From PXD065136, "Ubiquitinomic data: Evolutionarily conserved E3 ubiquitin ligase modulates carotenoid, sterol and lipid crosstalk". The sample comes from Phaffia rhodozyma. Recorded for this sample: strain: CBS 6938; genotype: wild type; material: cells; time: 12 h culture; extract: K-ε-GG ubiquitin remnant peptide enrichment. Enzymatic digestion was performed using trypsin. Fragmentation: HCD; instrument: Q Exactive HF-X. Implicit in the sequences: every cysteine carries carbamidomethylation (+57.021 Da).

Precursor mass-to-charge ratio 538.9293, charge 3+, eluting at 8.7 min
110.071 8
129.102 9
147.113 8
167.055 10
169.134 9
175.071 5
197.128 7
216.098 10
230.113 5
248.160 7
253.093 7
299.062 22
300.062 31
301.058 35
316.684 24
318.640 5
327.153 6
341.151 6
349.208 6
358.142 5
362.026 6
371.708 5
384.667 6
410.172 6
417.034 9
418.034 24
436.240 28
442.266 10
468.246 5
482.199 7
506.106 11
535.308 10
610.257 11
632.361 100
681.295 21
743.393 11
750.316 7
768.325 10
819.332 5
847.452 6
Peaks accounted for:
- 147.113: y1
- 248.160: y2
- 349.208: y3
- 436.240: y4
- 535.308: y5
- 632.361: y6
- 316.684: y6++
- 847.452: y8
- 230.113: b2
- 482.199: b4
- 610.257: b5
- 681.295: b6
- 341.151: b6++
- 768.325: b7
- 384.667: b7++
- 129.102: y1-H2O
- 743.393: y7-NH3
- 371.708: y7-H2O++
- 750.316: b7-H2O
- 169.134: internal PV-CO
- 175.071: internal SS
- 197.128: internal PV
- 216.098: internal SQ
- 253.093: internal HD
- 110.071: imm(H)
Best hit: TQHDQASSQPVSTTK
Confidence in the match: very high, 99%
Precursor mass error: +1.0 ppm | Share of listed intensity explained: 64% | Backbone bonds with an ion: 11 of 14 | Protein match: Pal1 cell morphology (A0A0F7SGK9) | Location: 48-62